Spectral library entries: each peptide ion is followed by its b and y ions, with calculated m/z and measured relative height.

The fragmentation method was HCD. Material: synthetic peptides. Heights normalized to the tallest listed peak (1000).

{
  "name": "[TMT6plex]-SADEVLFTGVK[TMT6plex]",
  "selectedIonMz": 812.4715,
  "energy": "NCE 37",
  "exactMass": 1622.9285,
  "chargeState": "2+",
  "msms": [[317.202, 280, "b1"], [376.276, 720, "y1"], [388.239, 160, "b2"], [475.344, 150, "y2"], [503.266, 1000, "b3"], [532.366, 480, "y3"], [632.309, 930, "b4"], [633.413, 440, "y4"], [731.377, 740, "b5"], [780.482, 400, "y5"], [844.461, 560, "b6"], [893.566, 280, "y6"], [991.530, 220, "b7"], [992.634, 80, "y7"], [1092.578, 90, "b8"], [1121.677, 130, "y8"], [1149.599, 100, "b9"], [1236.704, 40, "y9"], [1248.667, 60, "b10"], [1307.741, 40, "y10"]]
}

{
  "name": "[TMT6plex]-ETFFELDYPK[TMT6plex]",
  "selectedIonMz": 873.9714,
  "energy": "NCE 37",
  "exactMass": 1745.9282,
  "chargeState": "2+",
  "msms": [[359.213, 320, "b1"], [376.276, 1000, "y1"], [460.260, 180, "b2"], [473.328, 880, "y2"], [607.329, 200, "b3"], [636.392, 730, "y3"], [751.419, 180, "y4"], [754.397, 210, "b4"], [864.503, 170, "y5"], [883.440, 290, "b5"], [993.545, 60, "y6"], [996.524, 120, "b6"], [1111.551, 520, "b7"], [1371.667, 60, "b9"], [1388.730, 60, "y9"]]
}

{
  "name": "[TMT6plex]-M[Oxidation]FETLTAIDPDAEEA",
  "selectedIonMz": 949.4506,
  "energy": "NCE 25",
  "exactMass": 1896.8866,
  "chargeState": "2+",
  "msms": [[219.098, 70, "y2"], [348.140, 70, "y3"], [419.177, 20, "y4"], [631.257, 580, "y6"], [653.317, 40, "b3"], [746.284, 480, "y7"], [754.364, 90, "b4"], [859.368, 50, "y8"], [867.448, 220, "b5"], [930.405, 30, "y9"], [968.496, 230, "b6"], [1031.453, 50, "y10"], [1039.533, 350, "b7"], [1152.617, 1000, "b8"], [1267.644, 880, "b9"], [1479.724, 40, "b11"], [1550.761, 70, "b12"], [1679.804, 30, "b13"]]
}

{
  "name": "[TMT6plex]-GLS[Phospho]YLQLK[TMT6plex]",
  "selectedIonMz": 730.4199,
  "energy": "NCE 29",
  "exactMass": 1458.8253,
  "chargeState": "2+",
  "msms": [[287.192, 280, "b1"], [376.276, 1000, "y1"], [400.276, 530, "b2"], [489.360, 560, "y2"], [567.274, 130, "b3"], [617.418, 590, "y3"], [843.422, 200, "b5"], [893.566, 800, "y5"], [971.480, 200, "b6"], [1060.564, 90, "y6"], [1084.564, 140, "b7"]]
}

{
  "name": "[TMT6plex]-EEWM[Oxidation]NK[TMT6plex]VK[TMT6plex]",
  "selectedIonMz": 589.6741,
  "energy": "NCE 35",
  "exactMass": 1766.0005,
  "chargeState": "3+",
  "msms": [[359.213, 680, "b1"], [376.276, 980, "y1"], [416.805, 240, "y3 2+"], [473.826, 450, "y4 2+"], [475.344, 510, "y2"], [488.255, 1000, "b2"], [547.344, 100, "y5 2+"], [640.383, 180, "y6 2+"], [646.839, 130, "b6 2+"], [674.335, 280, "b3"], [696.373, 210, "b7 2+"], [704.905, 180, "y7 2+"], [832.602, 40, "y3"], [946.645, 70, "y4"], [1391.739, 150, "b7"]]
}

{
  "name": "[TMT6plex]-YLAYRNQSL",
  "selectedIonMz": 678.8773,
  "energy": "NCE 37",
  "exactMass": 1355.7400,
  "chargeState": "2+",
  "msms": [[132.102, 170, "y1"], [219.134, 210, "y2"], [347.193, 40, "y3"], [393.234, 980, "b1"], [448.763, 380, "b5 2+"], [461.235, 40, "y4"], [505.785, 200, "b6 2+"], [506.318, 570, "b2"], [569.814, 140, "b7 2+"], [577.355, 1000, "b3"], [613.330, 150, "b8 2+"], [617.337, 70, "y5"], [740.418, 380, "b4"], [780.400, 120, "y6"], [851.437, 290, "y7"], [896.519, 30, "b5"], [964.521, 300, "y8"], [1010.562, 30, "b6"]]
}